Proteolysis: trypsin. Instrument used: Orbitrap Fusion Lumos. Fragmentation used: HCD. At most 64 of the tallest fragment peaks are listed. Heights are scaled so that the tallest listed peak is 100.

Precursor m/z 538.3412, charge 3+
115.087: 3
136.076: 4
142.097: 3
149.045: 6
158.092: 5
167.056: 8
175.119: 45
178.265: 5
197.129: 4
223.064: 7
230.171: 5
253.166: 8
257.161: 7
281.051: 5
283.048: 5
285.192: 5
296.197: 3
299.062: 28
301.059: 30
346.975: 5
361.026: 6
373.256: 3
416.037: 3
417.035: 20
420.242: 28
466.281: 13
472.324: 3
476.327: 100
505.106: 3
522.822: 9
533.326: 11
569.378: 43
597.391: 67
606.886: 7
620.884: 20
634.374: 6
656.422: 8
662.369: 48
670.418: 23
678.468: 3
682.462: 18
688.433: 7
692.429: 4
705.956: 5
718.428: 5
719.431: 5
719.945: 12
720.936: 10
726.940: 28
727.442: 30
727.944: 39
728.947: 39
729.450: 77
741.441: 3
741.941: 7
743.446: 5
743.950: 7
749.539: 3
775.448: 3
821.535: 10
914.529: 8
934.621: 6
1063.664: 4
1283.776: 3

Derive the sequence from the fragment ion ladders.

The precursor sits at m/z 538.3412 with charge 3+, so the neutral mass is 1612.002 Da.

With water plus a proton (19.018) as the starting point, the y ladder from the C-terminus reads:
y1 175.119: +156.101 = R
y3 373.256: +198.137 = perhaps V + V
y4 472.324: +99.068 = V
y5 569.378: +97.054 = P
y6 682.462: +113.084 = L/I
Delta (MH+ - last y): 930.55 = residues left unassigned

b ladder, read from the N-terminal end, beginning with a proton (1.007):
b1 420.242: +419.235 = D with the terminal +304.21
b2 533.326: +113.084 = L/I
b3 662.369: +129.043 = E
b4 775.448: +113.079 = L/I

Across the two ladders, b 775.448 to the complement of y 682.462: 156.11 = R

Sequence with mass gaps: [TMTpro]-DLELRLPV<gap 198.137>R. Any L could be I.

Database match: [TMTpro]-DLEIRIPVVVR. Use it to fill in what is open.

VV weighs 198.137, for the gap of 198.137.
The whole peptide comes to 1612.000 Da, against 1612.002 measured.

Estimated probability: 99%
Annotated peaks:
| m/z | ion |
|---|---|
| 158.092 | y1-17 |
| 175.119 | y1 |
| 197.129 | int. PV |
| 257.161 | y2-17 |
| 285.192 | y5(2+) |
| 296.197 | int. PVV |
| 373.256 | y3 |
| 420.242 | b1 |
| 466.281 | b5(2+) |
| 472.324 | y4 |
| 476.327 | y8(2+) |
| 522.822 | b6(2+) |
| 533.326 | b2 |
| 569.378 | y5 |
| 597.391 | y10(2+) |
| 620.884 | b8(2+) |
| 634.374 | a3 |
| 662.369 | b3 |
| 670.418 | b9(2+) |
| 682.462 | y6 |
| 719.945 | b10(2+) |
| 775.448 | b4 |
| 821.535 | y7-17 |
| 914.529 | b5-17 |
| 934.621 | y8-17 |
| 1063.664 | y9-17 |